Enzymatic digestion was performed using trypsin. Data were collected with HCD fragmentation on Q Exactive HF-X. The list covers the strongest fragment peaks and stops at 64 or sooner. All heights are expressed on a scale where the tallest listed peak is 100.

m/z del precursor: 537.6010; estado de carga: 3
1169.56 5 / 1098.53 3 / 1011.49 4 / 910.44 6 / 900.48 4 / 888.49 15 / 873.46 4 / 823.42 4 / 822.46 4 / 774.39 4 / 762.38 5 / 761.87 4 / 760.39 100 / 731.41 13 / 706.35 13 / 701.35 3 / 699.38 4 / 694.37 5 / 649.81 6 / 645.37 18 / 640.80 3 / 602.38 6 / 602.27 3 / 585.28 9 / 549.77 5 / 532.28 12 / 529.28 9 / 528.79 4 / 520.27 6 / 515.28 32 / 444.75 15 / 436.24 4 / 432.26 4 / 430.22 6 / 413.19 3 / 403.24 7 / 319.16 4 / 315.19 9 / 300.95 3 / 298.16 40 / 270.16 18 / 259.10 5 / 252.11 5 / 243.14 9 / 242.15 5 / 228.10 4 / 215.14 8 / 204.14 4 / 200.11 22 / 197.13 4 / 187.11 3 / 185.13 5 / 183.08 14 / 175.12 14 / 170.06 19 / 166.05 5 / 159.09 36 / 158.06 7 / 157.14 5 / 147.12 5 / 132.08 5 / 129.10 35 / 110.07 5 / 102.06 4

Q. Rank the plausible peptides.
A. AQLEASTSEFDREK
Probability correct: 99%

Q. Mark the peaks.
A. E immonium 102.06; y1-H2O 129.10; y1 147.12; b2-NH3 183.08; b2 200.11; y3 432.26; y4-H2O 529.28; y9 2+ 549.77; y10 2+ 585.28; y11-H2O 2+ 640.80; y11 2+ 649.81; y5 694.37; b7 701.35; y12 2+ 706.35; y13-NH3 2+ 761.87; y7 910.44; y8 1011.49; y9 1098.53; y10 1169.56

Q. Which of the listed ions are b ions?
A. b2 and b7.